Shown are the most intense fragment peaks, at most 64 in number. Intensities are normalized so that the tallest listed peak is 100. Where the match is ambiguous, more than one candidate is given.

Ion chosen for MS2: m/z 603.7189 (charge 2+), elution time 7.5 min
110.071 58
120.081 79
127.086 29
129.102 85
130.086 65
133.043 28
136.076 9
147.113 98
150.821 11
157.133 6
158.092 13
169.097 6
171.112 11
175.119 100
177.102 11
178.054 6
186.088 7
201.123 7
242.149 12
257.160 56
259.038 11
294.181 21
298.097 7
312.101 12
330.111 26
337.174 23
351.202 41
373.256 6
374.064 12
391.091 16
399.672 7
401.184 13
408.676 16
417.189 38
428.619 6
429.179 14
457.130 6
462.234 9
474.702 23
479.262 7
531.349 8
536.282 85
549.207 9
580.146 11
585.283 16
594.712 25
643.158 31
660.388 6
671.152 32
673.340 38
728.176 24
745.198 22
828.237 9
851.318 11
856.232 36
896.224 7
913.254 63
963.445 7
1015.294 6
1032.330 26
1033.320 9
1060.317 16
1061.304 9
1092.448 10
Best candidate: C[Pyro-carbamidomethyl]DDC[Carbamidomethyl]HGQGFK - more likely than not, 75%; alternatively another sequence or form - less likely, 25%
Measured neutral mass: 1205.423 Da
Annotation: 147.113: y1 | 129.102: y1-H2O | 536.282: y5 | 120.081: immonium F | 130.086: y1-NH3 | 913.254: b8 | 110.071: immonium H | 351.202: y3 | 417.189: y7 2+ | 673.340: y6 | 856.232: b7 | 671.152: b5 | 643.158: a5 | 133.043: immonium C(cam) | 1032.330: a9 | 594.712: precursor-H2O 2+ | 728.176: b6 | 337.174: y6 2+ | 474.702: y8 2+ | 294.181: y2 | 408.676: y7-NH3 2+ | 1060.317: b9 | 391.091: internal DDC[Carbamidomethyl] | 158.092: internal GQ-CO | 374.064: b3 | 259.038: b2 | 828.237: a7 | 462.234: y4-NH3 | 896.224: b8-NH3 | 298.097: internal C[Carbamidomethyl]H | 479.262: y4 | 186.088: internal GQ | 457.130: b8 2+ | 428.619: b7 2+

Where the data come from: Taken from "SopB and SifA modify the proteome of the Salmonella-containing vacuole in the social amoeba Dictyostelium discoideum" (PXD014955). Organisms in this study: Dictyostelium discoideum and Salmonella enterica subsp. enterica serovar Typhimurium str. 14028S. Proteins were proteolysed with trypsin. Spectra were recorded on Q Exactive using HCD fragmentation.